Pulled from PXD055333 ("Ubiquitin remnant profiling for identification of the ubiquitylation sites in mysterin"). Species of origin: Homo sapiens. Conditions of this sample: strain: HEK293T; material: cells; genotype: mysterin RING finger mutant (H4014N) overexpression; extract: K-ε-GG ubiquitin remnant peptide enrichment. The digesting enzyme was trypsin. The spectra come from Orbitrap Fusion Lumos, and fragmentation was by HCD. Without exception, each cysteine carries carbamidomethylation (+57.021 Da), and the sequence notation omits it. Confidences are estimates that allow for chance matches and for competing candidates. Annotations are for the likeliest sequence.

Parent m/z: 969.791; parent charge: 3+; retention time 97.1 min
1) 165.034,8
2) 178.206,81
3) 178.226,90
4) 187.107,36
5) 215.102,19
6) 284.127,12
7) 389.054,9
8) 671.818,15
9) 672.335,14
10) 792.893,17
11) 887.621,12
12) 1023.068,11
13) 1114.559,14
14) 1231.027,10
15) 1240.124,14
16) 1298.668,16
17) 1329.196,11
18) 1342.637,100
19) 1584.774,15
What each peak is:
| m/z | ion |
|---|---|
| 1342.64 | y11 |
| 187.11 | a2 |
| 215.10 | b2 |
| 792.89 | y12^2+ |
| 1584.77 | y12 |
| 671.82 | y11^2+ |
| 284.13 | b3-18 |
Peptide call: DVSETSFQNAMLK[GG]PMCETLTYISK 0.60